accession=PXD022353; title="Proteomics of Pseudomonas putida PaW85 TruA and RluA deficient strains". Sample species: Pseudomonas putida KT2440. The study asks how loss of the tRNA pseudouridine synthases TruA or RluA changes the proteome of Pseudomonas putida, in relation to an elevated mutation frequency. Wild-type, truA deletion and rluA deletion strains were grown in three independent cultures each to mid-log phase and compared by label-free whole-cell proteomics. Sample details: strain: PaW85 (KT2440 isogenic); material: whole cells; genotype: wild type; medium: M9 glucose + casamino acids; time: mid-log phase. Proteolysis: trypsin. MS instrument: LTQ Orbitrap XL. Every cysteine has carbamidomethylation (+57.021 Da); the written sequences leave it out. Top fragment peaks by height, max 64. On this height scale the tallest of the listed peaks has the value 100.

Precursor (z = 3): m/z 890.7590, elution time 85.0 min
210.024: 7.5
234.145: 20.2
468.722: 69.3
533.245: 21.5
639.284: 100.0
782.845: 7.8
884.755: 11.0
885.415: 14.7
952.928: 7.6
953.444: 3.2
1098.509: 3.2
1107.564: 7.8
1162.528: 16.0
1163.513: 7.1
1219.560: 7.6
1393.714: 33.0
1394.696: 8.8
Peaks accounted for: 234.145 -> y2, 1393.714 -> y12, 468.722 -> b8^2, 533.245 -> b9^2, 1162.528 -> b10, 639.284 -> b11^2, 952.928 -> b17^2, 1098.509 -> b19^2, 884.755 -> p-H2O^3
Top candidate: RRGHNEADEPN[+0.9840]GTQPLMYQQISK
Estimated probability: 0.85
Modified residues: deamidation on N11
Molecular formula: C111H176N36O39S
Matched intensity: 81%
Bonds covered: 7 of 22
Taxon: Pseudomonas putida
Measured neutral mass: 2669.255 Da